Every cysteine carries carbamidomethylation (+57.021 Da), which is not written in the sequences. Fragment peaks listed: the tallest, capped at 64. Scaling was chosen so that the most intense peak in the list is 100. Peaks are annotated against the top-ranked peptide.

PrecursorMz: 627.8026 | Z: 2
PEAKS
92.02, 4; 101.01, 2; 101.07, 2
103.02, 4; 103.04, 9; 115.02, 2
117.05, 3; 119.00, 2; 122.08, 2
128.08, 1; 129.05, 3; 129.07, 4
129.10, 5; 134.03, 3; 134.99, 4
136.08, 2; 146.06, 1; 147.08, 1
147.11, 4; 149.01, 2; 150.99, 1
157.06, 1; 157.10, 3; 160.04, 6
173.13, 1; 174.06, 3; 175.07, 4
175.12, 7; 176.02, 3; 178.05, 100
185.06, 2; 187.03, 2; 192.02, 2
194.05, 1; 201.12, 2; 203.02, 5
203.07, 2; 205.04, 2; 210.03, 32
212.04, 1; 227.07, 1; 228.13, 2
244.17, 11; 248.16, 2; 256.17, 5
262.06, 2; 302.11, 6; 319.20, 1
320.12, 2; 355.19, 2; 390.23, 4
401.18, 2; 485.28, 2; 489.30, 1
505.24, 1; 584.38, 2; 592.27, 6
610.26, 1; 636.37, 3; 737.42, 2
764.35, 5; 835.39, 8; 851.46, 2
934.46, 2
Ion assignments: 129.10 y1-H2O, 147.11 y1, 175.07 a2, 185.06 b2-H2O, 203.07 b2, 248.16 y2, 319.20 y3, 390.23 y4, 489.30 y5, 636.37 y6, 737.42 y7, 851.46 y8
Suggested sequence: DSSNNTFVAATK (prob. 90%)
Chemical formula: C52H83N15O21
Explained intensity: 10%
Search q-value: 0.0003
Protein: Ribosome biogenesis protein NSA1 (NSA1, P53136)
Protein positions: 149-160
Order taken from the database: D1-S2, S3-N4

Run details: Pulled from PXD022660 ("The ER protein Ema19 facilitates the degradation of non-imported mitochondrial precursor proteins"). Organisms in this study: Chlamydomonas reinhardtii and Saccharomyces cerevisiae. The peptides result from digestion with trypsin. Tandem mass spectra were obtained on Q Exactive HF. Fragments with a clear isotope pattern were recalculated as singly charged ions.